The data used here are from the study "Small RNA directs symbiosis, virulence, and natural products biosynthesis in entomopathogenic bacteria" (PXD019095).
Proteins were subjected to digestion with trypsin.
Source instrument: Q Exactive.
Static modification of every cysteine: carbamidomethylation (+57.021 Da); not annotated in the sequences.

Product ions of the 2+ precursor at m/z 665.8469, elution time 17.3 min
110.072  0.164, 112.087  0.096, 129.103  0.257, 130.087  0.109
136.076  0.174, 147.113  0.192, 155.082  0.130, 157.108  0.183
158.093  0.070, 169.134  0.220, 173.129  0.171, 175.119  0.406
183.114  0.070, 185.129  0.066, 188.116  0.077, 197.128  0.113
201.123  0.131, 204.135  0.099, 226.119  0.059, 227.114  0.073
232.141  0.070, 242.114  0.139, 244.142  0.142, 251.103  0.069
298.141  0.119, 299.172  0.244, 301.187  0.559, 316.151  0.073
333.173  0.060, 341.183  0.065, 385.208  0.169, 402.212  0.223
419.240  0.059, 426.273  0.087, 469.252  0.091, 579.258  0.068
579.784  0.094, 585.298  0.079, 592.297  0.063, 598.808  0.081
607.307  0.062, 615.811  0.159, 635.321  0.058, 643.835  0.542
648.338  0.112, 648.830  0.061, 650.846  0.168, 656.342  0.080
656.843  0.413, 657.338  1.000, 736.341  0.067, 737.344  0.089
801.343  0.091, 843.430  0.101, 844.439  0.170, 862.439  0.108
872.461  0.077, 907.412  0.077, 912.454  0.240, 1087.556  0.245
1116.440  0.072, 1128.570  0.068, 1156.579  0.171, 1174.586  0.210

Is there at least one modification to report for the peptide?
No modifications to list.

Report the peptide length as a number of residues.
12 residues.

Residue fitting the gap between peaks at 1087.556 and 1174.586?
The separation is 87.030, consistent with serine (S) at residue mass 87.032.

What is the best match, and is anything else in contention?
RSPQPTSGTPFR
Confidence in the match: secure

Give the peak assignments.
immonium R-17	112.087
y1-18	157.108
y1-17	158.093
y1	175.119
b2-17	227.114
b2	244.142
y3-17	402.212
y3	419.240
b4	469.252
precursor-18^2	656.843
precursor-17^2	657.338
y8-18	844.439
y8	862.439
b9	912.454
y10	1087.556
a11	1128.570
b11	1156.579
y11	1174.586

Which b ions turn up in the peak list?
b2, b4, b9 and b11.

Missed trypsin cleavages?
1, namely after R1.

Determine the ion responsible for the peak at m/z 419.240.
m/z 419.240 is labelled y3, which refers to the last 3 residues (PFR), charge 1+.

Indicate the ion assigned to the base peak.
The ion precursor-17^2 gives the peak at m/z 657.338; it corresponds to the whole peptide after loss of ammonia.